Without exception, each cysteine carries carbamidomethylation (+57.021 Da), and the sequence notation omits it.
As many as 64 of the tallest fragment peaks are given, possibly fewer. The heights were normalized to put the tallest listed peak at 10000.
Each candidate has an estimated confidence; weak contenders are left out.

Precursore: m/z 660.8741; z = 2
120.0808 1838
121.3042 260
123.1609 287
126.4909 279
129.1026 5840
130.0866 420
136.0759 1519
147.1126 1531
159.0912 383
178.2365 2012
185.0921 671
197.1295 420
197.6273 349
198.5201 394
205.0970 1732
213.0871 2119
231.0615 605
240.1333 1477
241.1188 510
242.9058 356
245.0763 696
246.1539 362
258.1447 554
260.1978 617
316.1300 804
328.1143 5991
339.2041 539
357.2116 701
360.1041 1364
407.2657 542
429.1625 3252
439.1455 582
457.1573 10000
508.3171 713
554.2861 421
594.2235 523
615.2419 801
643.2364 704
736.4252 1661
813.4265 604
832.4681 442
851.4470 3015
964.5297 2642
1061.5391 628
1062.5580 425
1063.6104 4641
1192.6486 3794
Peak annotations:
147.1126 y1
260.1978 y2
407.2657 y3
508.3171 y4
736.4252 y6
851.4470 y7
964.5297 y8
1063.6104 y9
1192.6486 y10
258.1447 b2
357.2116 b3
813.4265 b7
1061.5391 b9
129.1026 y1-H2O
130.0866 y1-NH3
240.1333 b2-H2O
241.1188 b2-NH3
339.2041 b3-H2O
120.0808 immonium F
Proposed peptides:
* KEVIDLDTFLK, very strong
Mods: none; Formula: C61H101N13O19; Calculated monoisotopic mass: 1319.7337 Da; Error: -0.0 ppm; Matched intensity: 46%; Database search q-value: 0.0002; Neutral mass: 1319.734 Da

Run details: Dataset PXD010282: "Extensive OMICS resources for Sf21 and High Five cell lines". The study's record names Spodoptera frugiperda and Trichoplusia ni. Sample details: strain: High Five; material: cells; extract: tryptic peptides, high pH reversed-phase prefractionated; method: MaxQuant Andromeda peak list, HCD FTMS. The digesting enzyme was trypsin. Processing: isotope clusters collapsed and converted to charge 1; other peaks left as measured.